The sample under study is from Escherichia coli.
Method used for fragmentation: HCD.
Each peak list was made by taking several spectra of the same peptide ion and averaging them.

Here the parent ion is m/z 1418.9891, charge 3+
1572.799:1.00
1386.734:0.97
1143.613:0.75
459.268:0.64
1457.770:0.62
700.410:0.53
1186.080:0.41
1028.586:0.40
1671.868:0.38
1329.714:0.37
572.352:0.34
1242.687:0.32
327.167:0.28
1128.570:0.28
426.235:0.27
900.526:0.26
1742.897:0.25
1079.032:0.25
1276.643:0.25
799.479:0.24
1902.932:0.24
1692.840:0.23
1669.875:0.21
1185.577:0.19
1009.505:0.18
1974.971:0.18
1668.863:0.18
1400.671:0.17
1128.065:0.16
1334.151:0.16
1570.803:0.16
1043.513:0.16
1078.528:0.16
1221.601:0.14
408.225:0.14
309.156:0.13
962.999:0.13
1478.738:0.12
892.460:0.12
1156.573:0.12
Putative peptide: E(pyro)TT(ph)PTT(ph)VNGGTVHFKGEVVNAAC(cam)AVDAGSVDQTVQLGQVR, probability 0.15; alternatively E(pyro)TT(ph)PTTVNGGT(ph)VHFKGEVVNAAC(cam)AVDAGSVDQTVQLGQVR, probability 0.15; alternatively E(pyro)TT(ph)PT(ph)TVNGGTVHFKGEVVNAAC(cam)AVDAGSVDQTVQLGQVR, probability 0.15; alternatively E(pyro)T(ph)T(ph)PTTVNGGTVHFKGEVVNAAC(cam)AVDAGSVDQTVQLGQVR, probability 0.10
Too few site-determining ions to place the modification firmly.
Explained peaks (top candidate): 459.268 -> y4 | 572.352 -> y5 | 700.410 -> y6 | 799.479 -> y7 | 900.526 -> y8 | 1028.586 -> y9 | 1143.613 -> y10 | 1242.687 -> y11 | 1329.714 -> y12 | 1386.734 -> y13 | 1457.770 -> y14 | 1572.799 -> y15 | 1671.868 -> y16 | 1742.897 -> y17 | 1902.932 -> y18